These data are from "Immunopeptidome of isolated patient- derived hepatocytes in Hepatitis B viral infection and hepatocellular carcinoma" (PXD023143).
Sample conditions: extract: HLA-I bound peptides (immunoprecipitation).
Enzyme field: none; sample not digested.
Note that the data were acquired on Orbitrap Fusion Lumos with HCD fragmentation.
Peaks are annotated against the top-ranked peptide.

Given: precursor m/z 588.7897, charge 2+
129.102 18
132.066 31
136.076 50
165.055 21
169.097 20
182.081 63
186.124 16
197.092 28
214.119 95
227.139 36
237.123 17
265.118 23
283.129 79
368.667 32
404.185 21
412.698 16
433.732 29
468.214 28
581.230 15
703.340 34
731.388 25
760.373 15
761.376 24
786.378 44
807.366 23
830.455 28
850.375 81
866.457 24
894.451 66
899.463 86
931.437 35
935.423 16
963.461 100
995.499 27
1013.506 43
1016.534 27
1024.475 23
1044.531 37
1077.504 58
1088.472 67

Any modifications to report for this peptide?
Yes - oxidation on M4.

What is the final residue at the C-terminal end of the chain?
Tyrosine, symbol Y.

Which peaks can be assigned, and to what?
- y_1, 182.081
- y_2, 283.129
- y_5, 703.340
- y_6, 850.375
- y_7, 963.461
- y_8, 1077.504
- b_2, 214.119
- b_6, 731.388
- b_7, 894.451
- b_8, 995.499
- y_2-H2O, 265.118
- y_6-CH4SO, 786.378
- y_7-CH4SO, 899.463
- y_8-CH4SO, 1013.506
- b_2-NH3, 197.092
- b_7-CH4SO, 830.455
- a_2, 186.124
- a_7, 866.457
- Imm-Y, 136.076

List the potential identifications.
VNIM[Oxidation]RTYTY
Probability: 99%

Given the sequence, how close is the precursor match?
Calculation gives m/z 588.7895, hence an error of +0.3 ppm.

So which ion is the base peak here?
The ion y_7 gives the peak at m/z 963.461; it corresponds to the last 7 residues (IMRTYTY), charge 1+.